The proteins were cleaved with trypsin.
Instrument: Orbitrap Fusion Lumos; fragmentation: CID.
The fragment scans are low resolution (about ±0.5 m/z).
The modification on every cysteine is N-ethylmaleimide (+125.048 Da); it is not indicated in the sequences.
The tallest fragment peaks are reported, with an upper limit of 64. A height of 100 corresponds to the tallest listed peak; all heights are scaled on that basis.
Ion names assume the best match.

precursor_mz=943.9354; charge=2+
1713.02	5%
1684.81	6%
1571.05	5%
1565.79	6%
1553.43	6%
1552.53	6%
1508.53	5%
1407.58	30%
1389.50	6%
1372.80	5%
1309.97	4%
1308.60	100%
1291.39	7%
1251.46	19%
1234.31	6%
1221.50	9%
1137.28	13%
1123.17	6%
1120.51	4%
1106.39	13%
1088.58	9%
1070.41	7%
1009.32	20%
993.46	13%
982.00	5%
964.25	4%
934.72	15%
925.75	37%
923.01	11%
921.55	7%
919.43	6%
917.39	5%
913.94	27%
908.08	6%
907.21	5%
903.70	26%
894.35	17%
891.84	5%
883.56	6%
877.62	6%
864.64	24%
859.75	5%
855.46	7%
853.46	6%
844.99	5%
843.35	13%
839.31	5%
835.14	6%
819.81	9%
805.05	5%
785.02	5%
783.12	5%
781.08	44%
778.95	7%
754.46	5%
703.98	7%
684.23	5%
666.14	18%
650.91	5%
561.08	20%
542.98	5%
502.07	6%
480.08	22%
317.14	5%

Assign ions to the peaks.
317.14 = y3 | 480.08 = b5 or y4 | 561.08 = b6-H2O | 666.14 = y5 | 781.08 = y6 | 864.64 = y15++ | 894.35 = y7 | 934.72 = precursor-H2O++ | 993.46 = b10 | 1009.32 = y8 | 1088.58 = b11-H2O | 1106.39 = b11 | 1120.51 = y9-NH3 | 1137.28 = y9 | 1221.50 = b12 | 1234.31 = y10-NH3 | 1251.46 = y10 | 1291.39 = y11-NH3 | 1308.60 = y11 | 1407.58 = y12 | 1508.53 = y13 | 1552.53 = b14-H2O | 1553.43 = b14-NH3 | 1565.79 = y14

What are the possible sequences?
ASYGTVGNQDIDWYAAR
Estimated probability: 99%
Lower-ranked matches: none in contention